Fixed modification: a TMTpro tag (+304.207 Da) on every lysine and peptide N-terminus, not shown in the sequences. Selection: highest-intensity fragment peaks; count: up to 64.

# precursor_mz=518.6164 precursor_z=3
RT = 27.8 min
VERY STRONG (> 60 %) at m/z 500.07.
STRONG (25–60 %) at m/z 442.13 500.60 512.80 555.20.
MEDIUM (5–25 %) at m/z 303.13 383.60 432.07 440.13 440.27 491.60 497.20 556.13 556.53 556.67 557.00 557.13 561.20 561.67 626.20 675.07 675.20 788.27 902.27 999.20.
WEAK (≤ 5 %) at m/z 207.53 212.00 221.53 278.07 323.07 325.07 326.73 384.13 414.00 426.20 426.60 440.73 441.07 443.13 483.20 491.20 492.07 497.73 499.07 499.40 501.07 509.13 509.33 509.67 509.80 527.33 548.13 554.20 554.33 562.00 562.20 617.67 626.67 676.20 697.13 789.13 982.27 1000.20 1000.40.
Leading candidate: HLPNLNEEQR, high, 99%
Modified residues: only the fixed ones; Monoisotopic mass: 1552.8282 Da; Precursor error: -0.6 ppm; Share of listed intensity explained: 65%; Cleavages seen: 8 of 9; Taxon: Staphylococcus aureus; Neutral mass: 1552.827 Da; Stretches of unproven order: Q9-R10
Marked peaks:
221.53 → b1 2+
278.07 → b2 2+
303.13 → y2
383.60 → b4 2+
432.07 → y3
440.27 → b5 2+
442.13 → b1
443.13 → b1 iso1
491.60 → y8-NH3 2+ or y8-H2O 2+
497.20 → b6 2+
500.07 → y8 2+
512.80 → p-H2O 3+
527.33 → a2
555.20 → b2
556.13 → b2 iso1
556.53 → y9 2+
561.20 → y4
561.67 → b7 2+
626.20 → b8 2+
675.07 → y5
788.27 → y6
789.13 → y6 iso1
902.27 → y7

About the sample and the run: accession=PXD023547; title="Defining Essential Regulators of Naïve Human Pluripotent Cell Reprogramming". The sample material stems from Homo sapiens. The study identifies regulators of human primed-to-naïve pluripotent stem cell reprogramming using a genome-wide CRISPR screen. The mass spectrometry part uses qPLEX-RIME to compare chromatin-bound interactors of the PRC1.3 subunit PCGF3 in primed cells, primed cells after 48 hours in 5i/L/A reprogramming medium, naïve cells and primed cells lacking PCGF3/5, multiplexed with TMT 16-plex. Protease: trypsin. Fragment spectra were generated by CID and measured on Orbitrap Fusion Lumos. Fragment masses are of low resolution, good to about 0.5 m/z.